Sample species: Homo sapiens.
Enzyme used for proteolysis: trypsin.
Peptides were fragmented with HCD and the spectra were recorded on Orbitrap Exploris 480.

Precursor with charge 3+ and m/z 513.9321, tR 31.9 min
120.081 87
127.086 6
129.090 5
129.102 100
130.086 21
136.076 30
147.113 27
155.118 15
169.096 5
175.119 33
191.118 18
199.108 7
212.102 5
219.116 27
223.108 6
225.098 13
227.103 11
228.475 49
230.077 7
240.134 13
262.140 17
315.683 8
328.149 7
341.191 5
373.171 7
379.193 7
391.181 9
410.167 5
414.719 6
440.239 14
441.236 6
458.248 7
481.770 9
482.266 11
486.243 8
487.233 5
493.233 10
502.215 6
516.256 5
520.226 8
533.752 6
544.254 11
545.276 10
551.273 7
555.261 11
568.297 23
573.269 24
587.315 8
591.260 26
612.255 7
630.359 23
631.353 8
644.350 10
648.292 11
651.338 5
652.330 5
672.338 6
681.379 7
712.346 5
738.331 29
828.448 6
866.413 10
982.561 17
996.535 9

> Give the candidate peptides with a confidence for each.
AFSHTPAFIQHQR
P(correct): 99%

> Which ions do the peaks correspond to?
120.081 -> Imm-F; 175.119 -> y1; 191.118 -> a2; 219.116 -> b2; 341.191 -> y5++; 414.719 -> y6++; 440.239 -> y3; 516.256 -> a5; 544.254 -> b5; 551.273 -> y4-NH3; 568.297 -> y4; 652.330 -> y11-H2O++; 681.379 -> y5; 712.346 -> b7; 828.448 -> y6; 996.535 -> y8
Another precursor seems to contribute: M(+15.99)VNDAEKFAEEDK, charge 3, m/z 514.56; its peaks: 147.113 -> y1; 262.140 -> y2; 391.181 -> y3; 520.226 -> y4; 591.260 -> y5; 738.331 -> y6